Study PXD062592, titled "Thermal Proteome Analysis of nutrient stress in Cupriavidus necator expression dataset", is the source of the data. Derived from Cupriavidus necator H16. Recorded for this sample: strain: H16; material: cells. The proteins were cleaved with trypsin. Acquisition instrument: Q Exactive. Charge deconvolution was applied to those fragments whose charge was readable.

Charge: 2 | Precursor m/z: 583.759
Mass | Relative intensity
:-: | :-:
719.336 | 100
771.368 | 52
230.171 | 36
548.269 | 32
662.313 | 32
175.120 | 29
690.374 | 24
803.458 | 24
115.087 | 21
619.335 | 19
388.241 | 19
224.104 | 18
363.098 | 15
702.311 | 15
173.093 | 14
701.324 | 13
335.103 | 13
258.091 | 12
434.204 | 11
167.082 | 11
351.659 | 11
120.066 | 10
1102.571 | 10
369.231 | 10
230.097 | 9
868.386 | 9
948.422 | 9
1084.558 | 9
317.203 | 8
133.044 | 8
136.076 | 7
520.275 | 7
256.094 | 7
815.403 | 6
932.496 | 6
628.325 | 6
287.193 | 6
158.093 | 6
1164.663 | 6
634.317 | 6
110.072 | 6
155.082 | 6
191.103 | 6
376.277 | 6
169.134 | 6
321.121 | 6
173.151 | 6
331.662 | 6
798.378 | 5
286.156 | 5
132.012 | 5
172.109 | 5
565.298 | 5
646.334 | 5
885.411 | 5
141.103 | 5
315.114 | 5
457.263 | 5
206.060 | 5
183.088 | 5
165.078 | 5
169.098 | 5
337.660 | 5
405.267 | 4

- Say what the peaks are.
  120.066 y1, 191.103 y2, 317.203 b1, 388.241 b2, 548.269 b3, 662.313 b4, 719.336 b5, 173.093 y2-H2O, 701.324 b5-H2O, 702.311 b5-NH3, 798.378 b6-H2O, 520.275 a3, 634.317 a4, 315.114 internal GPC(+57.02), 133.044 Imm-C(cam), 230.171 intact tag

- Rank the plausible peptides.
  (+229.16)-SAC(+57.02)NGPC(+57.02)AT, 99%

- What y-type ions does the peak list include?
  y1 and y2.

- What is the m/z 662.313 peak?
  For m/z 662.313, the assignment is b4: the first 4 residues (SACN), charge 1+.